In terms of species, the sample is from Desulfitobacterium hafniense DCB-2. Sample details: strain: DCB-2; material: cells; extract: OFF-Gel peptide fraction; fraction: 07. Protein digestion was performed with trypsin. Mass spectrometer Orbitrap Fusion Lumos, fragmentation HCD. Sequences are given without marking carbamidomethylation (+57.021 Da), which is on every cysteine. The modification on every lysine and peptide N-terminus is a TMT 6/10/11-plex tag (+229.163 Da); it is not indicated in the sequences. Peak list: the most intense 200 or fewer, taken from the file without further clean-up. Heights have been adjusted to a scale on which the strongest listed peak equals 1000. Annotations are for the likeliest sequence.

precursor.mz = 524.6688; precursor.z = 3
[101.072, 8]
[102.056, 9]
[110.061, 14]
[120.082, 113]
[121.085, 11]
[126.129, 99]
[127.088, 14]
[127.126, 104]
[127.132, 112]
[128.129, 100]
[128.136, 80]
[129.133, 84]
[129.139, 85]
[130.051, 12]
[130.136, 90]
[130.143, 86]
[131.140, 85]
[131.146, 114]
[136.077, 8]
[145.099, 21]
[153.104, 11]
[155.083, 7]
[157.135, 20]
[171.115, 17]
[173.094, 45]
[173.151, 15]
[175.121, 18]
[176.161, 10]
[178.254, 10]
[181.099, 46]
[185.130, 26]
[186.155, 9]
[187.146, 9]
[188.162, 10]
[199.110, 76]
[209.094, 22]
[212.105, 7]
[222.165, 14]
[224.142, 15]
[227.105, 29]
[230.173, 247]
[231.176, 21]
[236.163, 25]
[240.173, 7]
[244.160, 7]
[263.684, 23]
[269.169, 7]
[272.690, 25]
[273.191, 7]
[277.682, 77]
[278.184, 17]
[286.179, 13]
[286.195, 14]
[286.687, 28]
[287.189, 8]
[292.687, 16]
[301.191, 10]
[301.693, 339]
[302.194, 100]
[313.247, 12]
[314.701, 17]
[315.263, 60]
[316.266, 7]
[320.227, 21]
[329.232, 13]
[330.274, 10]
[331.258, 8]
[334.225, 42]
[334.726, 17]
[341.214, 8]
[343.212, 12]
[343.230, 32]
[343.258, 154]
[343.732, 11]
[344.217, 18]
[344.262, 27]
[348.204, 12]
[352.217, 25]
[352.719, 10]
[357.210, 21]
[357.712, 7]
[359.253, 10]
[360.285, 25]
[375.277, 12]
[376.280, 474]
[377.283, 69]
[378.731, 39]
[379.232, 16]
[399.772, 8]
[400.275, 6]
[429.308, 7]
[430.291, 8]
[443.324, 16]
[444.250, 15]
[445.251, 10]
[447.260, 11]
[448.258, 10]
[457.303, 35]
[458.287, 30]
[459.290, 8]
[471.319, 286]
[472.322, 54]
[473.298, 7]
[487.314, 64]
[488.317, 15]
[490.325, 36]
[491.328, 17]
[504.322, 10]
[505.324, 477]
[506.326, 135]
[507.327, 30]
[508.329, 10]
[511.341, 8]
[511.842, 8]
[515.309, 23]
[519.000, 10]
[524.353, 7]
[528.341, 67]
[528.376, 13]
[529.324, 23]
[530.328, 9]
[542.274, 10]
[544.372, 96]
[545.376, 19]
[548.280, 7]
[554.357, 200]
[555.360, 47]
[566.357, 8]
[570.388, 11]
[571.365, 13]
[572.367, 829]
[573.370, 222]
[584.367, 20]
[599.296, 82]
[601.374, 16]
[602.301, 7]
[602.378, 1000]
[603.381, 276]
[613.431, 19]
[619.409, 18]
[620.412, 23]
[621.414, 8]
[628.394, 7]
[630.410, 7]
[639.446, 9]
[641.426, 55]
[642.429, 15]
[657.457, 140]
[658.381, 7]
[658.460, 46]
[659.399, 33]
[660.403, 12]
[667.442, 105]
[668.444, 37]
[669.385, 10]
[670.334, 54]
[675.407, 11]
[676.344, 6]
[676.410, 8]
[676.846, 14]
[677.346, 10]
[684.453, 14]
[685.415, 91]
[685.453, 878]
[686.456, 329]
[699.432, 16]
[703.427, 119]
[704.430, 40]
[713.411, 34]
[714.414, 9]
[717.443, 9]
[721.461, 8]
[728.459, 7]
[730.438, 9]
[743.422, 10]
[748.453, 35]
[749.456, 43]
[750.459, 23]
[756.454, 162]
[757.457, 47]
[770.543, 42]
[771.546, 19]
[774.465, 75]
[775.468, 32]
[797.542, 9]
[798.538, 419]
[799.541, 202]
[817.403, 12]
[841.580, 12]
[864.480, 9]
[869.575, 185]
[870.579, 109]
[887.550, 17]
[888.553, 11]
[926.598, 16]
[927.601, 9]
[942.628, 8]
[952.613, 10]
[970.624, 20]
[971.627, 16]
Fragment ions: y1 +K 376.280, y2 +E 505.324, y3 +P 602.378, y3++ 301.693, y4 +T 703.427, y4++ 352.217, y5 +A 774.465, y6 +L 887.550, b1 +I 343.258, b2 +Q 471.319, b3 +T 572.367, b4 +L 685.453, b5 +L 798.538, b6 +A 869.575, b7 +T 970.624, y1-NH3 359.253, y2-H2O 487.314, y2-H2O++ 244.160, y3-H2O 584.367, y3-H2O++ 292.687, y4-H2O 685.415, y4-H2O++ 343.212, y5-H2O 756.454, y5-H2O++ 378.731, b3-H2O 554.357, b4-H2O 667.442, b7-H2O 952.613, a1 315.263, a2 443.324, a3 544.372, a4 657.457, a5 770.543, a6 841.580, a7 942.628, internal AT-CO 145.099, internal AT-H2O 155.083, internal LA-CO 157.135, internal TP-CO 171.115, internal AT 173.094, internal TP-H2O 181.099, internal LA 185.130, internal TP 199.110, internal PE-H2O 209.094, internal PE 227.105, internal LAT 286.179, immonium Q 101.072, immonium E 102.056, tag ion 230.173, reporter ion 126.129, reporter ion 127.126, reporter ion 127.132, reporter ion 128.129, reporter ion 128.136, reporter ion 129.133, reporter ion 129.139, reporter ion 130.136, reporter ion 130.143, reporter ion 131.140, reporter ion 131.146, tag ion isotope 231.176, y3++ isotope 302.194, a1 isotope 316.266, b1 isotope 344.262, y4++ isotope 352.719, y1 isotope 377.283, y5-H2O++ isotope 379.232, b2 isotope 472.322, y2-H2O isotope 488.317, y2 isotope 506.326, y2 2nd isotope 507.327, y2 3rd isotope 508.329, a3 isotope 545.376, b3-H2O isotope 555.360, b3 isotope 573.370, y3 isotope 603.381, a4 isotope 658.460, b4-H2O isotope 668.444, b4 isotope 686.456, y4 isotope 704.430, y5-H2O isotope 757.457, a5 isotope 771.546, y5 isotope 775.468, b5 isotope 799.541, b6 isotope 870.579, y6 isotope 888.553, b7 isotope 971.627
Top hit: IQTLLATPEK (0.99)
Mods: only the fixed ones
Chemical formula: C66[13C]8H128N14[15N]2O20
Precursor mass error: +9.3 ppm
Cleavages seen: 9 of 9
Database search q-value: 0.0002
Neutral mass: 1570.985 Da